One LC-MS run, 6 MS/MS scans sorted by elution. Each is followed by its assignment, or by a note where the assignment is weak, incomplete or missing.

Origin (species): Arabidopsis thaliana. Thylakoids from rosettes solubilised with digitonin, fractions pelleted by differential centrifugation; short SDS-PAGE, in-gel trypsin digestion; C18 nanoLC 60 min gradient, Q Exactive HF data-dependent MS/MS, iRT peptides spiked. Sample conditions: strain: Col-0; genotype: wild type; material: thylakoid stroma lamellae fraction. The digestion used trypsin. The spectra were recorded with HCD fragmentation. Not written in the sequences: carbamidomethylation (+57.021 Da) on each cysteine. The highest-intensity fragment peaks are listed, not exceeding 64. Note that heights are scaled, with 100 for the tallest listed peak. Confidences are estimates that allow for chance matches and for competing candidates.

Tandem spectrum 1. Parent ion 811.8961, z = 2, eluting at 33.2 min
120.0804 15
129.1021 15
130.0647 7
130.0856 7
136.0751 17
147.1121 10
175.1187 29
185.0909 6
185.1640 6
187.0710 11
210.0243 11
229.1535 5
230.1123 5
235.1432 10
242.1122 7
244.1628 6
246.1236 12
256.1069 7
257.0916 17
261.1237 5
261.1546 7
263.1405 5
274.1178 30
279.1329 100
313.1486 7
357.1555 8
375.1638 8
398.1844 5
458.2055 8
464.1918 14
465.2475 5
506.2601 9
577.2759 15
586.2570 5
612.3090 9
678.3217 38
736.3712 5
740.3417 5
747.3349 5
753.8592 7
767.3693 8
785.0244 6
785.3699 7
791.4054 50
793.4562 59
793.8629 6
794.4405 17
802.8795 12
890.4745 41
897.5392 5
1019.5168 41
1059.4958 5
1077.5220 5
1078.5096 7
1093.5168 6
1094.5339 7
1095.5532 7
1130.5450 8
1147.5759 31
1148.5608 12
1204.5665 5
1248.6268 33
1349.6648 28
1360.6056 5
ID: AW(ox)TTQEVITLCER [0.75]; another sequence or form [0.25]
Fragment annotation:
120.0804 15 = unknown
129.1021 15 = unknown
130.0647 7 = unknown
130.0856 7 = unknown
136.0751 17 = unknown
147.1121 10 = unknown
175.1187 29 = y1
185.0909 6 = unknown
185.1640 6 = unknown
187.0710 11 = unknown
210.0243 11 = unknown
229.1535 5 = unknown
230.1123 5 = internal TQ
235.1432 10 = unknown
242.1122 7 = unknown
244.1628 6 = unknown
246.1236 12 = a2
256.1069 7 = b2-H2O
257.0916 17 = unknown
261.1237 5 = unknown
261.1546 7 = unknown
263.1405 5 = unknown
274.1178 30 = b2
279.1329 100 = unknown
313.1486 7 = unknown
357.1555 8 = b3-H2O
375.1638 8 = b3
398.1844 5 = unknown
458.2055 8 = b4-H2O
464.1918 14 = y3
465.2475 5 = unknown
506.2601 9 = unknown
577.2759 15 = y4
586.2570 5 = b5-H2O
612.3090 9 = unknown
678.3217 38 = y5
736.3712 5 = unknown
740.3417 5 = unknown
747.3349 5 = unknown
753.8592 7 = unknown
767.3693 8 = y12-H2O++
785.0244 6 = unknown
785.3699 7 = unknown
791.4054 50 = y6
793.4562 59 = unknown
793.8629 6 = unknown
794.4405 17 = unknown
802.8795 12 = unknown
890.4745 41 = y7
897.5392 5 = unknown
1019.5168 41 = y8
1059.4958 5 = unknown
1077.5220 5 = unknown
1078.5096 7 = unknown
1093.5168 6 = unknown
1094.5339 7 = unknown
1095.5532 7 = unknown
1130.5450 8 = y9-NH3
1147.5759 31 = y9
1148.5608 12 = unknown
1204.5665 5 = unknown
1248.6268 33 = y10
1349.6648 28 = y11
1360.6056 5 = unknown

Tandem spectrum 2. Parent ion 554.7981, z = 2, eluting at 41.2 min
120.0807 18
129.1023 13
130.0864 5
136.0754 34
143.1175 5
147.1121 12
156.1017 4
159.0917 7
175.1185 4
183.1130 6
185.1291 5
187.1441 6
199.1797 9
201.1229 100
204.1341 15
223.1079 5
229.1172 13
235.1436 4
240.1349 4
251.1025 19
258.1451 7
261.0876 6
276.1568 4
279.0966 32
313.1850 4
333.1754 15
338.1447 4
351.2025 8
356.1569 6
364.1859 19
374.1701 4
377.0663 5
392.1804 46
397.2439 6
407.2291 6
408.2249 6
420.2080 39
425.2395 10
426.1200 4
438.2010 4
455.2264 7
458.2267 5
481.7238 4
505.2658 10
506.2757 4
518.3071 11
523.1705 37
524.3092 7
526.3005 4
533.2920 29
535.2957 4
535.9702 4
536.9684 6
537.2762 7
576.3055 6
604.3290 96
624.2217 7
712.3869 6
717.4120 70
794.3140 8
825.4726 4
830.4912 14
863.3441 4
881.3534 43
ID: (fo)-SYLIAISGEK [0.50]; S(fo)YLIAISGEK [0.35]
Localization is not certain.
Fragment annotation for the first candidate:
120.0807 18 = unknown
129.1023 13 = y1-H2O
130.0864 5 = y1-NH3
136.0754 34 = Y immonium
143.1175 5 = unknown
147.1121 12 = y1
156.1017 4 = unknown
159.0917 7 = unknown
175.1185 4 = unknown
183.1130 6 = internal IS-H2O
185.1291 5 = internal IA
187.1441 6 = unknown
199.1797 9 = unknown
201.1229 100 = internal IS
204.1341 15 = unknown
223.1079 5 = unknown
229.1172 13 = unknown
235.1436 4 = unknown
240.1349 4 = unknown
251.1025 19 = a2
258.1451 7 = y2-H2O
261.0876 6 = b2-H2O
276.1568 4 = y2
279.0966 32 = b2
313.1850 4 = unknown
333.1754 15 = y3
338.1447 4 = unknown
351.2025 8 = unknown
356.1569 6 = unknown
364.1859 19 = a3
374.1701 4 = b3-H2O
377.0663 5 = unknown
392.1804 46 = b3
397.2439 6 = unknown
407.2291 6 = unknown
408.2249 6 = unknown
420.2080 39 = y4
425.2395 10 = unknown
426.1200 4 = unknown
438.2010 4 = unknown
455.2264 7 = unknown
458.2267 5 = unknown
481.7238 4 = unknown
505.2658 10 = b4
506.2757 4 = unknown
518.3071 11 = unknown
523.1705 37 = unknown
524.3092 7 = unknown
526.3005 4 = unknown
533.2920 29 = y5
535.2957 4 = unknown
535.9702 4 = unknown
536.9684 6 = unknown
537.2762 7 = unknown
576.3055 6 = b5
604.3290 96 = y6
624.2217 7 = unknown
712.3869 6 = unknown
717.4120 70 = y7
794.3140 8 = unknown
825.4726 4 = unknown
830.4912 14 = y8
863.3441 4 = unknown
881.3534 43 = unknown

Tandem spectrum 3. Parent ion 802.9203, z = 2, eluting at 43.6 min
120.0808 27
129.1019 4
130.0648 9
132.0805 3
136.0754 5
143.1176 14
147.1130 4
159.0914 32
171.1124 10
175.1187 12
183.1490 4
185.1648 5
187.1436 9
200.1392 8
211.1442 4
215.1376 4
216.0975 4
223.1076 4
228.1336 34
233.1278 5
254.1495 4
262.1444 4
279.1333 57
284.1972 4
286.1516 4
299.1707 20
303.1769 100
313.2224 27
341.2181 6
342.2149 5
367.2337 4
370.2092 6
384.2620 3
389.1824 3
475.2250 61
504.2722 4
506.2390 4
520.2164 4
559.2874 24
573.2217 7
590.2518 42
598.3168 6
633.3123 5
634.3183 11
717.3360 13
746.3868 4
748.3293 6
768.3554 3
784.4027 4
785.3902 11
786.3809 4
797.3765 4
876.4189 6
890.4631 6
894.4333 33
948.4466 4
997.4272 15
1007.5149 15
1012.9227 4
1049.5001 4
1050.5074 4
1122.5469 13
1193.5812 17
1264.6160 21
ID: IGGIAADLPYGW(ox)IDK [0.70]; another sequence or form [0.30]
Fragment annotation:
120.0808 27 = unknown
129.1019 4 = y1-H2O
130.0648 9 = unknown
132.0805 3 = unknown
136.0754 5 = Y immonium
143.1176 14 = a2
147.1130 4 = y1
159.0914 32 = W immonium
171.1124 10 = b2
175.1187 12 = unknown
183.1490 4 = unknown
185.1648 5 = unknown
187.1436 9 = unknown
200.1392 8 = a3
211.1442 4 = unknown
215.1376 4 = unknown
216.0975 4 = unknown
223.1076 4 = unknown
228.1336 34 = b3
233.1278 5 = unknown
254.1495 4 = unknown
262.1444 4 = y2
279.1333 57 = unknown
284.1972 4 = unknown
286.1516 4 = unknown
299.1707 20 = internal GGIA
303.1769 100 = unknown
313.2224 27 = a4
341.2181 6 = b4
342.2149 5 = unknown
367.2337 4 = unknown
370.2092 6 = unknown
384.2620 3 = unknown
389.1824 3 = unknown
475.2250 61 = unknown
504.2722 4 = unknown
506.2390 4 = unknown
520.2164 4 = internal PYGW(ox)
559.2874 24 = y4-H2O
573.2217 7 = unknown
590.2518 42 = unknown
598.3168 6 = b7
633.3123 5 = unknown
634.3183 11 = y5
717.3360 13 = unknown
746.3868 4 = y14++
748.3293 6 = internal PYGW(ox)ID
768.3554 3 = unknown
784.4027 4 = unknown
785.3902 11 = unknown
786.3809 4 = unknown
797.3765 4 = y6
876.4189 6 = y7-H2O
890.4631 6 = unknown
894.4333 33 = y7
948.4466 4 = unknown
997.4272 15 = unknown
1007.5149 15 = y8
1012.9227 4 = unknown
1049.5001 4 = unknown
1050.5074 4 = unknown
1122.5469 13 = y9
1193.5812 17 = y10
1264.6160 21 = y11

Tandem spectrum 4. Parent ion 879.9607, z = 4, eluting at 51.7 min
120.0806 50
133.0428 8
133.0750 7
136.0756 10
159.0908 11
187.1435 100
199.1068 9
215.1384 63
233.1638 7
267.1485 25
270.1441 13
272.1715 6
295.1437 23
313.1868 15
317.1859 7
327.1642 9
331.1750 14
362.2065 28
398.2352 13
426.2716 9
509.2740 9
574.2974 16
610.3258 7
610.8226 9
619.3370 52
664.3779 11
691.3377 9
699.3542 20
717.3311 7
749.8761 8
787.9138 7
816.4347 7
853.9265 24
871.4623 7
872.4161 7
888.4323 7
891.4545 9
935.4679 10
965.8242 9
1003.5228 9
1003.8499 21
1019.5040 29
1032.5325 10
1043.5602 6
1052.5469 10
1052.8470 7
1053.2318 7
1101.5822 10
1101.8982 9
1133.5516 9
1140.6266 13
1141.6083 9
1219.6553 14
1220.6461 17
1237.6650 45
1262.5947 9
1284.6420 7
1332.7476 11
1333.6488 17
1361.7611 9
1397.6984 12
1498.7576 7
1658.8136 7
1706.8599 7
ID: TLFFLSDDSTLRPVAIELTCPPNINKPQW(ox)K [0.40]; another sequence or form [0.60]
Fragment annotation:
120.0806 50 = F immonium
133.0428 8 = C(cam) immonium
133.0750 7 = unknown
136.0756 10 = unknown
159.0908 11 = W immonium
187.1435 100 = a2
199.1068 9 = unknown
215.1384 63 = b2
233.1638 7 = unknown
267.1485 25 = internal FF-CO
270.1441 13 = unknown
272.1715 6 = unknown
295.1437 23 = internal FF
313.1868 15 = unknown
317.1859 7 = unknown
327.1642 9 = unknown
331.1750 14 = y2-H2O
362.2065 28 = b3
398.2352 13 = unknown
426.2716 9 = unknown
509.2740 9 = b4
574.2974 16 = y4
610.3258 7 = unknown
610.8226 9 = y10-NH3++
619.3370 52 = y10++
664.3779 11 = internal PPNINK
691.3377 9 = unknown
699.3542 20 = y11++
717.3311 7 = unknown
749.8761 8 = y12++
787.9138 7 = b14-H2O++
816.4347 7 = y6
853.9265 24 = unknown
871.4623 7 = unknown
872.4161 7 = unknown
888.4323 7 = unknown
891.4545 9 = unknown
935.4679 10 = unknown
965.8242 9 = y25+++
1003.5228 9 = y26+++
1003.8499 21 = y26+++ isotope
1019.5040 29 = unknown
1032.5325 10 = unknown
1043.5602 6 = y8
1052.5469 10 = y27+++
1052.8470 7 = unknown
1053.2318 7 = unknown
1101.5822 10 = unknown
1101.8982 9 = unknown
1133.5516 9 = unknown
1140.6266 13 = unknown
1141.6083 9 = unknown
1219.6553 14 = unknown
1220.6461 17 = y10-NH3
1237.6650 45 = y10
1262.5947 9 = unknown
1284.6420 7 = unknown
1332.7476 11 = unknown
1333.6488 17 = unknown
1361.7611 9 = unknown
1397.6984 12 = y11
1498.7576 7 = y12
1658.8136 7 = unknown
1706.8599 7 = unknown

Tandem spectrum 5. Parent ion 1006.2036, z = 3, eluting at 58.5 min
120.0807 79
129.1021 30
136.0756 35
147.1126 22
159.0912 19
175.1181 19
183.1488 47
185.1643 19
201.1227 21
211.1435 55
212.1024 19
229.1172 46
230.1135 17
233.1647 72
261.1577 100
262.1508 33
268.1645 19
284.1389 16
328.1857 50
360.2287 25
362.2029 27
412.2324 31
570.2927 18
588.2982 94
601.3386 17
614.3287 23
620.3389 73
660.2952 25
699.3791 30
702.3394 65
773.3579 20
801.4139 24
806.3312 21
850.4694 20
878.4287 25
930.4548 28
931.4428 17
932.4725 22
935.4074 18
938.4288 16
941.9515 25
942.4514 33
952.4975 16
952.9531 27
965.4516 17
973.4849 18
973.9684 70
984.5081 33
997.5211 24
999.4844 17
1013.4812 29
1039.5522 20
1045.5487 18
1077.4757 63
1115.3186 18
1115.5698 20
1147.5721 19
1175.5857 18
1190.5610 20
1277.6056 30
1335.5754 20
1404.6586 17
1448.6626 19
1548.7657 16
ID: FIPLPWKPELVFTGLSIM(ox)EVNPETNK at M+1 [0.90]
Modified residues: oxidation on M18
Molecular formula: C142H219N31O39S
Bond coverage: 11 of 25
Stretches of unproven order: F1-I2, P3-F12, T13-L15, P22-E23, T24-N25
Fragment annotation:
120.0807 79 = F immonium
129.1021 30 = y1-H2O
136.0756 35 = unknown
147.1126 22 = y1
159.0912 19 = W immonium
175.1181 19 = unknown
183.1488 47 = unknown
185.1643 19 = unknown
201.1227 21 = unknown
211.1435 55 = unknown
212.1024 19 = unknown
229.1172 46 = unknown
230.1135 17 = unknown
233.1647 72 = a2
261.1577 100 = b2
262.1508 33 = unknown
268.1645 19 = unknown
284.1389 16 = unknown
328.1857 50 = unknown
360.2287 25 = internal LVF
362.2029 27 = y3
412.2324 31 = internal PWK
570.2927 18 = y5-H2O
588.2982 94 = y5
601.3386 17 = unknown
614.3287 23 = unknown
620.3389 73 = unknown
660.2952 25 = unknown
699.3791 30 = unknown
702.3394 65 = y6
773.3579 20 = unknown
801.4139 24 = y7
806.3312 21 = unknown
850.4694 20 = unknown
878.4287 25 = unknown
930.4548 28 = y8
931.4428 17 = unknown
932.4725 22 = unknown
935.4074 18 = unknown
938.4288 16 = unknown
941.9515 25 = unknown
942.4514 33 = unknown
952.4975 16 = unknown
952.9531 27 = unknown
965.4516 17 = unknown
973.4849 18 = unknown
973.9684 70 = unknown
984.5081 33 = unknown
997.5211 24 = unknown
999.4844 17 = unknown
1013.4812 29 = unknown
1039.5522 20 = unknown
1045.5487 18 = unknown
1077.4757 63 = y9
1115.3186 18 = unknown
1115.5698 20 = unknown
1147.5721 19 = unknown
1175.5857 18 = unknown
1190.5610 20 = y10
1277.6056 30 = y11
1335.5754 20 = unknown
1404.6586 17 = unknown
1448.6626 19 = unknown
1548.7657 16 = y14

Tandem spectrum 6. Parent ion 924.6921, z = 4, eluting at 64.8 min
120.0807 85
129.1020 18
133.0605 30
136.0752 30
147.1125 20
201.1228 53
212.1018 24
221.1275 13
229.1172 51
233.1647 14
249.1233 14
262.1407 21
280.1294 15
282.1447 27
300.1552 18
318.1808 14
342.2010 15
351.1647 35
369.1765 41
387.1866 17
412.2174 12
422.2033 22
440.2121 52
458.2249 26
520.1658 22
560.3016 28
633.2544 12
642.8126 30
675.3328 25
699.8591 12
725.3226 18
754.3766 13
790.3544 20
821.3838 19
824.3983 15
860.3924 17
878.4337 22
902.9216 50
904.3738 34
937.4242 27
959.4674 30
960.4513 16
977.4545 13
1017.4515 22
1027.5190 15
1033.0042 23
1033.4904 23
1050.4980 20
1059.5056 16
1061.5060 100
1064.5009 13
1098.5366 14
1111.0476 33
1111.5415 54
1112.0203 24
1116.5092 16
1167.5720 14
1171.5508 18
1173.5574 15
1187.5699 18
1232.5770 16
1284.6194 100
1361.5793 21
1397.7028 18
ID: EVASAPSTVNM(ox)EELVGFLYEDLPHLFDDQGIDK at M+1 [0.90]; EVASAP(ox)STVNMEELVGFLYEDLPHLFDDQGIDK at M+1 [0.05]
Localization is not certain.
Modified residues: oxidation on M11
Molecular formula: C164H248N38O57S
Bond coverage: 21 of 32
Stretches of unproven order: E1-V2, P6-E13, E20-D21, Q29-I31
Fragment annotation for the first candidate:
120.0807 85 = F immonium
129.1020 18 = y1-H2O
133.0605 30 = unknown
136.0752 30 = Y immonium
147.1125 20 = y1
201.1228 53 = a2
212.1018 24 = unknown
221.1275 13 = unknown
229.1172 51 = b2
233.1647 14 = unknown
249.1233 14 = unknown
262.1407 21 = y2
280.1294 15 = unknown
282.1447 27 = b3-H2O
300.1552 18 = b3
318.1808 14 = internal GFL
342.2010 15 = internal ELV
351.1647 35 = unknown
369.1765 41 = b4-H2O
387.1866 17 = b4
412.2174 12 = unknown
422.2033 22 = unknown
440.2121 52 = b5-H2O
458.2249 26 = b5
520.1658 22 = internal NM(ox)EE
560.3016 28 = y5
633.2544 12 = unknown
642.8126 30 = y11++
675.3328 25 = y6
699.8591 12 = unknown
725.3226 18 = internal PHLFDD
754.3766 13 = unknown
790.3544 20 = y7
821.3838 19 = y14++
824.3983 15 = unknown
860.3924 17 = unknown
878.4337 22 = unknown
902.9216 50 = y15++
904.3738 34 = unknown
937.4242 27 = y8
959.4674 30 = y16++
960.4513 16 = unknown
977.4545 13 = unknown
1017.4515 22 = unknown
1027.5190 15 = unknown
1033.0042 23 = y17++
1033.4904 23 = y9-NH3
1050.4980 20 = y9
1059.5056 16 = unknown
1061.5060 100 = y18++
1064.5009 13 = unknown
1098.5366 14 = unknown
1111.0476 33 = y19++
1111.5415 54 = y19++ isotope
1112.0203 24 = unknown
1116.5092 16 = unknown
1167.5720 14 = y20++
1171.5508 18 = unknown
1173.5574 15 = unknown
1187.5699 18 = y10
1232.5770 16 = unknown
1284.6194 100 = y11
1361.5793 21 = b13
1397.7028 18 = y12